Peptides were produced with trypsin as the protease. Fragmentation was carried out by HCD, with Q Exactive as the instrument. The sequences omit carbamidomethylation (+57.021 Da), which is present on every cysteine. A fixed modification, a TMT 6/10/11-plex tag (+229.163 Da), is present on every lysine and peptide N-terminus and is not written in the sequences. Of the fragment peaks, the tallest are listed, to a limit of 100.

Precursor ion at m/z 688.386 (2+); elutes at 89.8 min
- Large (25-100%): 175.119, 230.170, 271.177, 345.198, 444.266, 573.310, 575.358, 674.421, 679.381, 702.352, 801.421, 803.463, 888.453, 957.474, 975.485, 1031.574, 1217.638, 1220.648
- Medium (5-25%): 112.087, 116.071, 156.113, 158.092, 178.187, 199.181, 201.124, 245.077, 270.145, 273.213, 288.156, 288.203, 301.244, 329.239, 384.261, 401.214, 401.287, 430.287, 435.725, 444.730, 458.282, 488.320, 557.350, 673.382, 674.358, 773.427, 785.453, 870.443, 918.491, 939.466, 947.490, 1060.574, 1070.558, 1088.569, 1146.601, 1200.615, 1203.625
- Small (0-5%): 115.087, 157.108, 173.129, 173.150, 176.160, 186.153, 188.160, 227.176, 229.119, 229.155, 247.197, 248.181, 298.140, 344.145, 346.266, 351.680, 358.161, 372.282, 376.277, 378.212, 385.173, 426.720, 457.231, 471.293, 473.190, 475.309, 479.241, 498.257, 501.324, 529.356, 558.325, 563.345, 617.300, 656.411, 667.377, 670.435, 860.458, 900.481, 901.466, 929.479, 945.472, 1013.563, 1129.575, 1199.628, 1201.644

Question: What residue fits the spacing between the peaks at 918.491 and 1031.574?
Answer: gap=113.083; residue=leucine or isoleucine (L/I); residue mass=113.084

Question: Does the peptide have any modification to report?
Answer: Nope.

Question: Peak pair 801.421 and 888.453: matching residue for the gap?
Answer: That is a gap of 87.032, so it matches serine (S) (residue mass 87.032).

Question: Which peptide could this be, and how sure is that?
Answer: DIDEVSSLLR
Probability correct: 0.99

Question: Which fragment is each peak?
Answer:
112.087: immonium R-NH3
157.108: y1-H2O
158.092: y1-NH3
173.129: internal SL-CO
175.119: y1
199.181: internal LL-CO
201.124: internal SL
227.176: internal LL
229.119: internal ID
230.170: cleaved tag
245.077: internal DE
270.145: internal SSL-H2O
271.177: y2-NH3
288.156: internal SSL
288.203: y2
344.145: internal DEV
345.198: b1
358.161: internal IDE
384.261: y3-NH3
401.287: y3
430.287: a2
457.231: internal IDEV
458.282: b2
471.293: y4-NH3
488.320: y4
558.325: y5-NH3
573.310: b3
575.358: y5
656.411: y6-H2O
674.358: a4
674.421: y6
679.381: prec-H2O 2+
702.352: b4
773.427: a5
785.453: y7-H2O
801.421: b5
803.463: y7
860.458: a6
870.443: b6-H2O
888.453: b6
900.481: y8-H2O
901.466: y8-NH3
918.491: y8
947.490: a7
957.474: b7-H2O
975.485: b7
1013.563: y9-H2O
1031.574: y9
1060.574: a8
1070.558: b8-H2O
1088.569: b8
1201.644: b9

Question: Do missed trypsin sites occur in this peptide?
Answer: The peptide contains none.